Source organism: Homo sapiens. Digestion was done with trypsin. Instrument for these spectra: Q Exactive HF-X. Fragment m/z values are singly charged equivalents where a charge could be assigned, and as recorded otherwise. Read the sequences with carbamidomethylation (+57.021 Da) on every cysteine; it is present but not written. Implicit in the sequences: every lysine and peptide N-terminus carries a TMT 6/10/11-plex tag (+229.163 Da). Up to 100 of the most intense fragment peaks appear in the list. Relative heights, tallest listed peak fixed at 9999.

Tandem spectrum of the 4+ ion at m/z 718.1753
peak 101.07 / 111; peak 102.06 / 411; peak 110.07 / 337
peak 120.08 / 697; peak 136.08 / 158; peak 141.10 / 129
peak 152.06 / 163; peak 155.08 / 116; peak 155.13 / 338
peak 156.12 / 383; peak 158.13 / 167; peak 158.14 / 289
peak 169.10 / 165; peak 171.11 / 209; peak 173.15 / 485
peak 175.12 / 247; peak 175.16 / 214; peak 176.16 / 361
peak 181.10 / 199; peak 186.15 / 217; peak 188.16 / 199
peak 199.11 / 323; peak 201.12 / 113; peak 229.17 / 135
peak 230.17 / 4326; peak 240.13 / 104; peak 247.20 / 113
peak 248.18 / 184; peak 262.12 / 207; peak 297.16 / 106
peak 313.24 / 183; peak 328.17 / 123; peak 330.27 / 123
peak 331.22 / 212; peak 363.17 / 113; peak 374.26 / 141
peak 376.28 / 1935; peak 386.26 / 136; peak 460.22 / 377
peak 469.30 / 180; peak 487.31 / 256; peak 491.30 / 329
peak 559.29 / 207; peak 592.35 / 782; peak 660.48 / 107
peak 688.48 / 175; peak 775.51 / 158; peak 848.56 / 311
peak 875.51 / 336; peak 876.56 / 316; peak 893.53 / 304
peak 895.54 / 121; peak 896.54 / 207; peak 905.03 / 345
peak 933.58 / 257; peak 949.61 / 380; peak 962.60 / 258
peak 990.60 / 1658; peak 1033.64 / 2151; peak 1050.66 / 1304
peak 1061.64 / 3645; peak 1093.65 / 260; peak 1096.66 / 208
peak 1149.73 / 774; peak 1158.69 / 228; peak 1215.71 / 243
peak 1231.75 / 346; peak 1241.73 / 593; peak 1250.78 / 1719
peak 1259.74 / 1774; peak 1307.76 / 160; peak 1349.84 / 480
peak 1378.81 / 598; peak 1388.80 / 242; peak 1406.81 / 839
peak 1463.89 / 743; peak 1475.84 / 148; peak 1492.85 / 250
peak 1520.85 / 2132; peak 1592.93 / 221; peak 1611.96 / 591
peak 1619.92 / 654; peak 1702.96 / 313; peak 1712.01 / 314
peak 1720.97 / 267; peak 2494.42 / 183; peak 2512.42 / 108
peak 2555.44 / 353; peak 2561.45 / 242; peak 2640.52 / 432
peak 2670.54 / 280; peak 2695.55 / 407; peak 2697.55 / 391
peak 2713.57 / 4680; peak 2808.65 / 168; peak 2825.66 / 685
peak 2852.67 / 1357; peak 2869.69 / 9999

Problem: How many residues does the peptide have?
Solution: Length: 19 residues.

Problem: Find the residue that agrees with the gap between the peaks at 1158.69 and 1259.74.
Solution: Gap: 101.05 | Match: threonine (T) | Residue mass: 101.05

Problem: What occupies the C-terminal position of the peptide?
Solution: It is lysine (K).

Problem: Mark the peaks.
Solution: 120.08: imm(F) | 141.10: internal-AP-CO | 169.10: internal-AP | 171.11: internal-PT-CO | 181.10: internal-PT-H2O | 199.11: internal-PT | 201.12: internal-VT | 230.17: whole tag | 262.12: internal-FN | 331.22: b1 | 363.17: internal-TFN | 376.28: y1 | 460.22: internal-PTFN | 491.30: y2 | 559.29: internal-PTFNV | 592.35: y3 | 660.48: a2 | 688.48: b2 | 775.51: b3 | 848.56: a4 | 876.56: b4 | 905.03: y12(2+) | 933.58: b5 | 949.61: y4 | 962.60: a6 | 990.60: b6 | 1033.64: a7 | 1050.66: y5 | 1061.64: b7 | 1149.73: y6 | 1158.69: b8 | 1231.75: a9 | 1241.73: b9-H2O | 1250.78: y7 | 1259.74: b9 | 1349.84: y8 | 1378.81: a10 | 1388.80: b10-H2O | 1406.81: b10 | 1463.89: y9 | 1492.85: a11 | 1520.85: b11 | 1619.92: b12 | 1702.96: b13-H2O | 1712.01: y11 | 1720.97: b13 | 2494.42: b18 | 2869.69: parent

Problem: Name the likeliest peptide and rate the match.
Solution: TKSTGGAPTFNVTVTKTDK [0.99]

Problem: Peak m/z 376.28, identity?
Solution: m/z 376.28 is labelled y1, which refers to the last residue (K), charge 1+.

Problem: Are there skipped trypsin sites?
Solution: n = 2; after K2 and K16.

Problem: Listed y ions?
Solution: y1, y2, y3, y4, y5, y6, y7, y8, y9, y11 and y12.